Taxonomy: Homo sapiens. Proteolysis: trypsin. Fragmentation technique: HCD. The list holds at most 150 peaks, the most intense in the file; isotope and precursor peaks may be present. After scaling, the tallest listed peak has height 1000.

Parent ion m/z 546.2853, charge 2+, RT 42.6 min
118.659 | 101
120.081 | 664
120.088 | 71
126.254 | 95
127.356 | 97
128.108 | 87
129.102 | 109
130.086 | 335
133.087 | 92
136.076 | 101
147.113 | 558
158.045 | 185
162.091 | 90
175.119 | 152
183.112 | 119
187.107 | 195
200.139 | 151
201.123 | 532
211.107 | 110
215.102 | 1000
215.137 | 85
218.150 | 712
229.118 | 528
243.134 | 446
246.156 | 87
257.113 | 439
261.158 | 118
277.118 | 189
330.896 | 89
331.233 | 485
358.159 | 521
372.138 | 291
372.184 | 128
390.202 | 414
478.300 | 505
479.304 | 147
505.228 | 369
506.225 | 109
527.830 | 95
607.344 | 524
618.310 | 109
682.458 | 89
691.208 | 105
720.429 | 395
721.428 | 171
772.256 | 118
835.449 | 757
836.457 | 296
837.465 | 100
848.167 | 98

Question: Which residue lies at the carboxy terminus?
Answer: K, lysine.

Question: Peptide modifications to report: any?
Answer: Reportable modification: yes; acetylation on the N-terminus.

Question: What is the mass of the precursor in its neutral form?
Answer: The neutral mass is 1090.556 Da, from (m/z − 1.00728) × 2.

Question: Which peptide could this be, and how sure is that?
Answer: (+42.01)-DVDLEFLAK
Est. probability: 99%

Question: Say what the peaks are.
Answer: F immonium (120.081); y1-H2O (129.102); y1-NH3 (130.086); y1 (147.113); b1 (158.045); internal VD-CO (187.107); y2-H2O (200.139); y2-NH3 (201.123); internal VD (215.102); internal LE-CO (215.137); y2 (218.150); a2 (229.118); internal LE (243.134); b2 (257.113); internal FL (261.158); internal EF (277.118); y3 (331.233); internal DLE (358.159); b3 (372.138); internal LEF (390.202); y4 (478.300); y4 M+1 (479.304); internal DLEF (505.228); y5 (607.344); y6 (720.429); y6 M+1 (721.428); y7 (835.449); y7 M+1 (836.457); y7 M+2 (837.465)

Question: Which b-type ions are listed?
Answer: b1, b2 and b3.

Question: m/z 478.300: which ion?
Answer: m/z 478.300 is identified as y4, representing the last 4 residues (FLAK), charge 1+.

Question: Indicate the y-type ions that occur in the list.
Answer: y1, y2, y3, y4, y5, y6 and y7.

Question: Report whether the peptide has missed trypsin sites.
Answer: There are none.